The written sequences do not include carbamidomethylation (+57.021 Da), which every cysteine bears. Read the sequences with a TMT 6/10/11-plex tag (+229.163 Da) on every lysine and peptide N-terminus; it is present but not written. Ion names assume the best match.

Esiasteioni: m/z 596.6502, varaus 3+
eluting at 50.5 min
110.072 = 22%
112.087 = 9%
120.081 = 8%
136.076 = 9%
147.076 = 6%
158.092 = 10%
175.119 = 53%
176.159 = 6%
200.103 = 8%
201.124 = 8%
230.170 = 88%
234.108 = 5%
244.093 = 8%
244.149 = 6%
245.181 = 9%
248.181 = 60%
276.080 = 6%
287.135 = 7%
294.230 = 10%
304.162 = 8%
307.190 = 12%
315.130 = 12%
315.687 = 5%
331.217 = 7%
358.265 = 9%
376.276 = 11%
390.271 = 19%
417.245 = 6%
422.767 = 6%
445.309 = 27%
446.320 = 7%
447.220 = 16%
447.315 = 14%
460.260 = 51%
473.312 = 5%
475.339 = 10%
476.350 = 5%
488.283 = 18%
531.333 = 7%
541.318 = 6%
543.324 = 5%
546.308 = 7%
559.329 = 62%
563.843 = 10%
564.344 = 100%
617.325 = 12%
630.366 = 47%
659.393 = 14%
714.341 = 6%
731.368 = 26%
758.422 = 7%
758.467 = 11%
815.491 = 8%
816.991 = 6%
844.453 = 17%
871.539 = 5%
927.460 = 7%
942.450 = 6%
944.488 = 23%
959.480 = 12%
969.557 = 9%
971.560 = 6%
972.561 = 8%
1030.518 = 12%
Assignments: imm. R-NH3 (112.087) | y1-NH3 (158.092) | y1 (175.119) | cleaved tag (230.170) | y2-NH3 (287.135) | y2 (304.162) | int. QAD (315.130) | b1 (331.217) | y3 (417.245) | b2 (460.260) | y4 (488.283) | a3 (531.333) | b3-H2O (541.318) | b3 (559.329) | y5 (617.325) | b4 (630.366) | y6-NH3 (714.341) | y6 (731.368) | b5 (758.422) | y7 (844.453) | b7-NH3 (927.460) | y8-NH3 (942.450) | b7 (944.488) | y8 (959.480) | y9 (1030.518)
Leading candidate: TEVAQADLNEAIER - secure, 99%
Mods: only the fixed ones | Elemental formula: C72[13C]4H127N20[15N]O28 | Precursor mass error: +1.3 ppm | Share of listed intensity explained: 51% | Order not shown by the fragments: none

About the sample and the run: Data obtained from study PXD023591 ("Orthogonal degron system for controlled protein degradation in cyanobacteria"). In terms of species, the sample is from Synechococcus elongatus PCC 7942 = FACHB-805. Experimental condition: strain: PCC 7942; method: TMT labelling, nanoLC-MS/MS Q Exactive HF-X, HCD DDA; mixed conditions: uninduced, 2 h induced, 4 h induced degron system (3 replicates each). Digestion: trypsin.